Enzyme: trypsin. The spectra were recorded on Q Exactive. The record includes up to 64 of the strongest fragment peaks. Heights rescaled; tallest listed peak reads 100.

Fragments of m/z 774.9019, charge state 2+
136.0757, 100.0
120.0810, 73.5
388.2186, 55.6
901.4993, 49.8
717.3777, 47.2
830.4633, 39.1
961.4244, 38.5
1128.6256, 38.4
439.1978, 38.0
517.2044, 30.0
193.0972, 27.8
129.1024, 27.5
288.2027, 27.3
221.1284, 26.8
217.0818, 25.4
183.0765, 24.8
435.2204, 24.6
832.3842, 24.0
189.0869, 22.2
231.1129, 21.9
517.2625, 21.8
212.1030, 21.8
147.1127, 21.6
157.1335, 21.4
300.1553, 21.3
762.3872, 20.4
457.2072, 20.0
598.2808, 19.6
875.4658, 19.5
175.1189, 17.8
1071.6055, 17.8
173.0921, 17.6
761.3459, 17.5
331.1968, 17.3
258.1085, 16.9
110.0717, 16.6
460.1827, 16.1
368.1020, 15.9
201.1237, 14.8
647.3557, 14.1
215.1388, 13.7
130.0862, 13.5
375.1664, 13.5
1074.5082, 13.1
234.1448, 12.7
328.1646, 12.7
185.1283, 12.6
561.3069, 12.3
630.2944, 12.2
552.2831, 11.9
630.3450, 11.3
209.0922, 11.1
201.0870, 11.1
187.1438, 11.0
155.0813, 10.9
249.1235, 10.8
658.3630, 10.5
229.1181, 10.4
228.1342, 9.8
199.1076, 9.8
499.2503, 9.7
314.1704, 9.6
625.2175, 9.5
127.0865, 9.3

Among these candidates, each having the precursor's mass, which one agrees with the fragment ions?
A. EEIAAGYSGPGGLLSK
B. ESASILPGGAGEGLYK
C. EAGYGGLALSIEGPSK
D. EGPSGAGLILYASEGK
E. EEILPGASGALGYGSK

C

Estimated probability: 99%
Annotation: y1 147.11, y2 234.14, y3 331.20, y4 388.22, y5 517.26, y6 630.35, y7 717.38, y8 830.46, y9 901.50, y11 1071.61, y12 1128.63, b2 201.09, b3 258.11, y1-H2O 129.10, y1-NH3 130.09, y3-NH3 314.17, y5-H2O 499.25, b2-H2O 183.08, b5-H2O 460.18, b6-H2O 517.20, b7-H2O 630.29, a2 173.09, int. GP-CO 127.09, int. GP 155.08, int. LA-CO 157.13, int. LA 185.13, int. LS 201.12, int. GGL 228.13, int. IEG 300.16, imm. Y 136.08